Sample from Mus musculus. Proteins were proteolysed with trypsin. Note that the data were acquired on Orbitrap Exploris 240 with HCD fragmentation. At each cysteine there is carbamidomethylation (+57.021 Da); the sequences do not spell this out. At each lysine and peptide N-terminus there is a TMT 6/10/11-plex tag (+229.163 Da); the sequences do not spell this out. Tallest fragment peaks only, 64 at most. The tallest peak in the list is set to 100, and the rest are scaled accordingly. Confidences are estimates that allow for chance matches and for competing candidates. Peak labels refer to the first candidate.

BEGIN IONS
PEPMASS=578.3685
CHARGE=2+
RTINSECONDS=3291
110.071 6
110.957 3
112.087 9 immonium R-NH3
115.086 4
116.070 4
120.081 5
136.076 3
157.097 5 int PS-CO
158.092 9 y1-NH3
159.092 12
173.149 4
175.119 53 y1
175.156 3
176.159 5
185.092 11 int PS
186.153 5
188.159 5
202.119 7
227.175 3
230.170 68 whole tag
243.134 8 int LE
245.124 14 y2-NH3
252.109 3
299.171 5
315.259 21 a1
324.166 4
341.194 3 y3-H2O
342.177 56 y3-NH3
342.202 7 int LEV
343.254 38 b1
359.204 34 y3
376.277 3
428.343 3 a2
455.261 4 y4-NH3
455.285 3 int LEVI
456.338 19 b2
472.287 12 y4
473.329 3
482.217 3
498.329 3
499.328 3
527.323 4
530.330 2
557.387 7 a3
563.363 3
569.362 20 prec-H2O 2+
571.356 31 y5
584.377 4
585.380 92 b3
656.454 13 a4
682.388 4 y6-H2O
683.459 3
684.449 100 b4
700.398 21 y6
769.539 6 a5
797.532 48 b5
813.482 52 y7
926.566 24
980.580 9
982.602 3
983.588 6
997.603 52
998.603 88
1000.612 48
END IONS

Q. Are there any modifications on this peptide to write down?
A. No reportable modification.

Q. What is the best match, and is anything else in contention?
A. {"LLEVIPSR": 0.99}

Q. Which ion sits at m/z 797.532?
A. Identity of m/z 797.532: b5 - the first 5 residues (LLEVI), charge 1+.

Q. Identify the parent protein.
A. Peroxisomal bifunctional enzyme (Ehhadh, Q9DBM2), residues 437 to 444.

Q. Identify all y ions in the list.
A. y1, y3, y4, y5, y6 and y7.

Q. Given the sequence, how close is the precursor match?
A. Against the calculated m/z of 578.3686, the error is -0.1 ppm.